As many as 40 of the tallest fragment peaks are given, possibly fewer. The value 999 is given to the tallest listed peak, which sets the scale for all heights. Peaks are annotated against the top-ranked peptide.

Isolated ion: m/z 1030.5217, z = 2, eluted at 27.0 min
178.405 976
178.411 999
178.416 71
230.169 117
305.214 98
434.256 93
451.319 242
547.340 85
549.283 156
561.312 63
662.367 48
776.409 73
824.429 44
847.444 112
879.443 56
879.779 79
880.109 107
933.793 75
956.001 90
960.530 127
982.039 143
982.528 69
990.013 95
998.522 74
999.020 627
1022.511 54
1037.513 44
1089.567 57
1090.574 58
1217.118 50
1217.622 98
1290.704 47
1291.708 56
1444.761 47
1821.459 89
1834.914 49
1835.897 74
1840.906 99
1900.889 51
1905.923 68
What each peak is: 451.319 is y1, 824.429 is y4, 434.256 is b1, 549.283 is b2, 662.367 is b3, 776.409 is b4, 847.444 is b5, 960.530 is b6, 1089.567 is b7, 998.522 is parent-CH4SO++, 305.214 is tag ion, 1090.574 is b7 M+1
Matches:
1) [+304.2071]-EDINAIEM[+15.9949]EEDK[+304.2071] (prob. 99%)
Calculated monoisotopic mass: 2059.0276 Da
From protein: RNA-binding protein 25 (RBM25, P49756)
Protein positions: 262-273
Protein's organism: Homo sapiens
Precursor neutral mass: 2059.029 Da
Residues the ladder does not order: E9-D11

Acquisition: Source species: Homo sapiens. Experimental condition: strain: HCT116; material: cell lysate; extract: soluble fraction after 48-58 °C heat gradient; multiplexed treatments: water control, O-acetyl-ADP-ribose, ADP-ribose, nicotinamide, NAD, AMP (1 mM each). The proteins underwent trypsin digestion. The spectra come from Orbitrap Fusion Lumos, and fragmentation was by HCD.